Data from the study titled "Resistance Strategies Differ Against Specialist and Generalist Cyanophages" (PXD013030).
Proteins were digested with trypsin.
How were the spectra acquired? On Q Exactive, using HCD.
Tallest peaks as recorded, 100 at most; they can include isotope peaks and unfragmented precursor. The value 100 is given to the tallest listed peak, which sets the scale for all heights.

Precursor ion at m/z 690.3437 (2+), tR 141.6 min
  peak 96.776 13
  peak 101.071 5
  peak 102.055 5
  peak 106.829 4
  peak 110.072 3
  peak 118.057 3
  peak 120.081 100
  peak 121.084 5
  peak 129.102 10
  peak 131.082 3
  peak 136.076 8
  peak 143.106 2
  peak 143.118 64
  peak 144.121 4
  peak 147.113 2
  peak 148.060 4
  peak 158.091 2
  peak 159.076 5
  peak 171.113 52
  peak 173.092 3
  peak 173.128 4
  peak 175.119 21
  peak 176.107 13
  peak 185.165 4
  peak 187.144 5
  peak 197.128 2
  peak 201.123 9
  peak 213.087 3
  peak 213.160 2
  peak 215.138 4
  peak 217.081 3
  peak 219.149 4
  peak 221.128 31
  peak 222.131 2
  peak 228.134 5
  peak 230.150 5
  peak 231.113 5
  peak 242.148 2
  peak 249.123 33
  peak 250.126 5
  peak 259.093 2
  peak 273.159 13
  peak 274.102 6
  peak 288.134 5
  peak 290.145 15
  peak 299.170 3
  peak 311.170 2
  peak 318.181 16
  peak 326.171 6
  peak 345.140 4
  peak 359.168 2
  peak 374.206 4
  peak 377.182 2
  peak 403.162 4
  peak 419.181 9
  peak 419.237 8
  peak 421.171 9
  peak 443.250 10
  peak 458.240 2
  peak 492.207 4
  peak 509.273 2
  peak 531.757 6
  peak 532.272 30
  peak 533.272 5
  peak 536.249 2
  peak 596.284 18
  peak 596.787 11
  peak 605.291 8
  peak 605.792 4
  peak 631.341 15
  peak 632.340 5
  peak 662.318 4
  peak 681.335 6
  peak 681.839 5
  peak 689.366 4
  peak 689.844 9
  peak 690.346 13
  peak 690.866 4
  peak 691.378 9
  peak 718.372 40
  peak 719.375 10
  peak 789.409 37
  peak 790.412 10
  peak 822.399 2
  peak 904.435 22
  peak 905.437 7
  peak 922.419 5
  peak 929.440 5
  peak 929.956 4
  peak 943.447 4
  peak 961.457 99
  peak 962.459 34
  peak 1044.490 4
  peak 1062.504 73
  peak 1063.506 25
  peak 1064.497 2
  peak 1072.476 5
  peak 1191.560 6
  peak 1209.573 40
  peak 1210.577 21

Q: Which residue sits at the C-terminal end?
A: Arginine, i.e. R.

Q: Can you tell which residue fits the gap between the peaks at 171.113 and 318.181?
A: That is a gap of 147.068, so it matches phenylalanine (F) (residue mass 147.068).

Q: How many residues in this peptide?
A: It contains 13 residues.

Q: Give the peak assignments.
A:
y1+ +R: 175.12
y2+ +D: 290.15
y5+ +ILD: 631.34
y6+ +S: 718.37
y7+ +A: 789.41
y8+ +D: 904.44
y9+ +G: 961.46
y10+ +T: 1062.50
y10++: 531.76
y11+ +F: 1209.57
y11++: 605.29
b2+ +AV: 171.11
b3+ +F: 318.18
b7+: 662.32
y1-NH3+: 158.09
y9-H2O+: 943.45
y10-H2O+: 1044.49
y11-H2O+: 1191.56
y11-H2O++: 596.28
b5-H2O+: 458.24
a2+: 143.12
p-H2O++: 681.34
p++: 690.35
internal-TG-CO: 131.08
internal-TG: 159.08
internal-SI-CO: 173.13
internal-SI: 201.12
internal-FT-CO: 221.13
internal-FT-H2O: 231.11
internal-FT: 249.12
internal-TGD: 274.10
internal-TGDA: 345.14
internal-FTGD: 421.17
F immonium: 120.08
F immonium isotope: 121.08
a2+ isotope: 144.12
internal-FT-CO isotope: 222.13
internal-FT isotope: 250.13
y11-H2O++ isotope: 596.79
y11++ isotope: 605.79
y5+ isotope: 632.34
p-H2O++ isotope: 681.84
y6+ isotope: 719.38
y7+ isotope: 790.41
y8+ isotope: 905.44
y9+ isotope: 962.46
y10+ isotope: 1063.51
y11+ isotope: 1210.58

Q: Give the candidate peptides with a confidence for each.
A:
1. AVFTGDASILDDR [very high, 99%]

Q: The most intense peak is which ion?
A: The peak at m/z 120.081 belongs to F immonium, i.e. the immonium ion of phenylalanine.

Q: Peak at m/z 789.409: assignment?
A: Peak at m/z 789.409, assigned y7+: the last 7 residues (ASILDDR), charge 1+.

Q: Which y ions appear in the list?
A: y1, y2, y5, y6, y7, y8, y9, y10 and y11.